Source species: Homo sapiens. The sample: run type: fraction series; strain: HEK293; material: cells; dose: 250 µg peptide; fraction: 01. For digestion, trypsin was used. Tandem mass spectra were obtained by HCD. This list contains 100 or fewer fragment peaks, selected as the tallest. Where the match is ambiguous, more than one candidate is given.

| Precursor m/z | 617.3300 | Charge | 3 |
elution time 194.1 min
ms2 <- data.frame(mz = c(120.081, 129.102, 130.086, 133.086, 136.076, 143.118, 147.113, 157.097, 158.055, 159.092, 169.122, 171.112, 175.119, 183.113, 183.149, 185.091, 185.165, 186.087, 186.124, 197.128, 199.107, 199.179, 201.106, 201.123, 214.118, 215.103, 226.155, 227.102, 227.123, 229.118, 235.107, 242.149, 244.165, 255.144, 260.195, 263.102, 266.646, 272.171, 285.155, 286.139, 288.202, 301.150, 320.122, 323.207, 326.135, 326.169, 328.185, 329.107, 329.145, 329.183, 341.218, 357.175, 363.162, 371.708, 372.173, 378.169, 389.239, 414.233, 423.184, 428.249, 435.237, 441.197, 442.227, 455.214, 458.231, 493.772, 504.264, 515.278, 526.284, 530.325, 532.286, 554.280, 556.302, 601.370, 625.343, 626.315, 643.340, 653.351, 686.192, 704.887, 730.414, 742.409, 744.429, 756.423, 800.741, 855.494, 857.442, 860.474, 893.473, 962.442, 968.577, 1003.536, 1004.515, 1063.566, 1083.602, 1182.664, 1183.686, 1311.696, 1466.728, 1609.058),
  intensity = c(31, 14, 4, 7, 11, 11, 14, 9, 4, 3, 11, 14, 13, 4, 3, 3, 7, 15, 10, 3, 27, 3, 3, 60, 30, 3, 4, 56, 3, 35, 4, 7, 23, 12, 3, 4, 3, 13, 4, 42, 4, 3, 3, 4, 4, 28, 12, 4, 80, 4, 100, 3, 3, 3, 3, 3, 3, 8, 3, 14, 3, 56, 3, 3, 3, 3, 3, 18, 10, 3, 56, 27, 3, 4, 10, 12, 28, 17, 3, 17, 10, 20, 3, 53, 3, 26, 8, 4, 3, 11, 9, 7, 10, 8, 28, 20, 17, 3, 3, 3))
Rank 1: (carb)-GLDIPEVDLVIQSSPPK
Probability: 0.99
Next best: none found
Modifications: carbamylation on the N-terminus
Cleavages seen: 14 of 16
From protein: Nucleolar RNA helicase 2 (DDX21, Q9NR30)
Protein positions: 500-516
Measured neutral mass: 1848.968 Da
Residues the ladder does not order: G1-L2, P5-E6
Ions assigned: 129.102 y1-H2O, 130.086 y1-NH3, 147.113 y1, 171.112 y3 2+, 186.124 a2, 214.118 b2, 226.155 y2-H2O, 244.165 y2, 301.150 a3, 323.207 y3-H2O, 326.169 internal-DIP, 328.185 internal-VDL, 329.145 b3, 329.183 internal-IQS, 341.218 y3, 414.233 a4, 428.249 y4, 441.197 internal-PEVD, 442.227 b4, 455.214 internal-DIPE, 515.278 y5, 554.280 internal-PEVDL, 626.315 y6-NH3, 643.340 y6, 653.351 internal-PEVDLV, 704.887 y13 2+, 756.423 y7, 855.494 y8, 968.577 y9, 1083.602 y10, 1182.664 y11